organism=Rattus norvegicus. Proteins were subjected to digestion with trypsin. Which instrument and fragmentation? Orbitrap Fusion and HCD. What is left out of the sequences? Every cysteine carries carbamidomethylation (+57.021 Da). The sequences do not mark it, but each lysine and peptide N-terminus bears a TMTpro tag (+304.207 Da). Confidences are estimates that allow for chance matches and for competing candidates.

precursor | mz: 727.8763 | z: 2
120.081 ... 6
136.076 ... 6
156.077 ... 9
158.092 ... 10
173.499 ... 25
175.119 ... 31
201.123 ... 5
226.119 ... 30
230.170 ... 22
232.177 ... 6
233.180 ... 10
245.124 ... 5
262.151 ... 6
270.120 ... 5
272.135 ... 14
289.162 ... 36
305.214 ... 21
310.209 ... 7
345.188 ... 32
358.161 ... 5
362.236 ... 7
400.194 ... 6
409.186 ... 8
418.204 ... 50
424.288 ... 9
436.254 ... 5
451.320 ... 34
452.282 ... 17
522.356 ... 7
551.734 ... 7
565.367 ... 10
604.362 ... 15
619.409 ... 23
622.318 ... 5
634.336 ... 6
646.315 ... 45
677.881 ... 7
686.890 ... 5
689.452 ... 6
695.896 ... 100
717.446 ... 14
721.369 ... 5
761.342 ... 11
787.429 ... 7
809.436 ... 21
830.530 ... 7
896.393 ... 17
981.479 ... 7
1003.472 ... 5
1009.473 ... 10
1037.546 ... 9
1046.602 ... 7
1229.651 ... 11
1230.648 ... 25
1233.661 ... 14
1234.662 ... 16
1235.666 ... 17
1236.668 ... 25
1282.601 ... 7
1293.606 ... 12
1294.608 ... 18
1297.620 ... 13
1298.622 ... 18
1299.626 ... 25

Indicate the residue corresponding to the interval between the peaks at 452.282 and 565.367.
Between the peaks lies a gap of 113.085, matching leucine or isoleucine (L/I), for which the residue mass is 113.084.

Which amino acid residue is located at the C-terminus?
Arginine (R).

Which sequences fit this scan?
FIEDLDENR (prob. 99%)

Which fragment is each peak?
y3 at 418.204; y5 at 646.315; y2 at 289.162; y1 at 175.119; b4 at 809.436; whole tag at 305.214; b1 at 452.282; y2-NH3 at 272.135; y6 at 761.342; y1-NH3 at 158.092; b2 at 565.367; b6 at 1037.546; a1 at 424.288; Imm-F at 120.081; y3-H2O at 400.194; y8 at 1003.472; int. IED at 358.161

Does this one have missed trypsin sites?
Zero.

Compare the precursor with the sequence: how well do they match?
Calc. m/z 727.8760, error +0.5 ppm.